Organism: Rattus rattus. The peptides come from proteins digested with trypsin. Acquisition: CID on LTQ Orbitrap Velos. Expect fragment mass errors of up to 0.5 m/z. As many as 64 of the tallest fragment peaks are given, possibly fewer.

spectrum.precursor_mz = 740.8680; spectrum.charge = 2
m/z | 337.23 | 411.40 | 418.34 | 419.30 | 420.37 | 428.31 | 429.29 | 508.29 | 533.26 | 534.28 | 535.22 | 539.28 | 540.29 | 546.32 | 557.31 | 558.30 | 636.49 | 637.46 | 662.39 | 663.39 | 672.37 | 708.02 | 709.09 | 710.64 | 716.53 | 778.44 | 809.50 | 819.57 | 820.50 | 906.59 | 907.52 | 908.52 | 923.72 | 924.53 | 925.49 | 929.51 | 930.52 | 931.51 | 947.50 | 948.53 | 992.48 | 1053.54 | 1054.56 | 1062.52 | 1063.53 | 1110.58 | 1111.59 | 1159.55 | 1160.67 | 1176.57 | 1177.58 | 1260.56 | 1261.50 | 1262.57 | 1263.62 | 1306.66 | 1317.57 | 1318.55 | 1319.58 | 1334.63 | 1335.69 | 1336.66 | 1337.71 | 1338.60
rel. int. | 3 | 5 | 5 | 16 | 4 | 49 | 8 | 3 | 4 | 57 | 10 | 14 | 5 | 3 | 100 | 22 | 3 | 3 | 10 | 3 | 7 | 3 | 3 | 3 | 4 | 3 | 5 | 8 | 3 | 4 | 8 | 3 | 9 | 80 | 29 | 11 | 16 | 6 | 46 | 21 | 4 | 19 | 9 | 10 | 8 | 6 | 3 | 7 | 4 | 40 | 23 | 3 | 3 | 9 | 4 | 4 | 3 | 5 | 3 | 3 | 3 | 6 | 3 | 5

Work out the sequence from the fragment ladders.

Precursor at m/z 740.8680 and 2+, hence neutral mass 1479.721 Da.

y series, C-terminal residue first, counted from water plus a proton (19.018):
y? 428.31: +409.29 = residues left unassigned
y? 557.31: +129.00 = E
y? 672.37: +115.06 = D
y? 819.57: +147.20 = F
y? 947.50: +127.93 = Q
y? 1062.52: +115.02 = D
From the end of the y ladder to the whole peptide (MH+): 418.21 = N with the terminal +304.21

b ions, from the N-terminus, starting at a proton (1.007):
b1 419.30: +418.29 = N with the terminal +304.21
b2 534.28: +114.98 = D
b3 662.39: +128.11 = Q
b4 809.50: +147.11 = F
b5 924.53: +115.03 = D
b6 1053.54: +129.01 = E
b7 1110.58: +57.04 = G
b9 1306.66: +196.08 = a gap consistent with P + V
Last b -> MH+ - H2O (whole peptide): 156.06 = R

Partial sequence: [iTRAQ8plex]-NDQFDEG[196.08 Da]R.

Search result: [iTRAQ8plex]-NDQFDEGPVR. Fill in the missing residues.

196.08: PV, 196.121 by calculation
The peptide's calculated mass is 1479.726 Da.

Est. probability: 99%
Interpreted peaks:
y5	557.31
b5	924.53
b2	534.28
y4	428.31
y8	947.50
b5 isotope	925.49
y5 isotope	558.30
y8 isotope	948.53
b6	1053.54
b1	419.30
y8-NH3	930.52
y5-H2O	539.28
y8-H2O	929.51
y9	1062.52
b2 isotope	535.22
b3	662.39
b6 isotope	1054.56
y4 isotope	429.29
y7	819.57
b5-NH3	907.52
y9 isotope	1063.53
y6	672.37
b7	1110.58
y8-NH3 isotope	931.51
b4	809.50
b5-H2O	906.59
b9	1306.66
b1 isotope	420.37
b3 isotope	663.39
b7 isotope	1111.59
b5-NH3 isotope	908.52
y7 isotope	820.50